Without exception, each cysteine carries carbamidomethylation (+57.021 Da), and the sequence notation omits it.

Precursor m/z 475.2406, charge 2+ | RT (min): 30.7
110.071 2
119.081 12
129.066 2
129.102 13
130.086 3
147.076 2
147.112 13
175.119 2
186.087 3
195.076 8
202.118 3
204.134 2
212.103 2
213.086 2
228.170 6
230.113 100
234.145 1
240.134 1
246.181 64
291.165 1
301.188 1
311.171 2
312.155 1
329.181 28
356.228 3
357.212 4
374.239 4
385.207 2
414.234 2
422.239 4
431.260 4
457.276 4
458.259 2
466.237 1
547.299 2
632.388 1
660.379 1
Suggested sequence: QCAGVTVSK (possible); else AM[Oxidation]AQTGQVK (unlikely)
The evidence is split between these peptides.
Measured neutral mass: 948.467 Da
Identified fragments (first sequence): 129.102 = y1-H2O; 130.086 = y1-NH3; 147.112 = y1; 234.145 = y2; 466.237 = prec-H2O²⁺

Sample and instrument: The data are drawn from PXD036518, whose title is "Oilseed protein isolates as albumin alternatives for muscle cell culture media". The digest was prepared with trypsin. These are HCD spectra acquired on Orbitrap Exploris 480.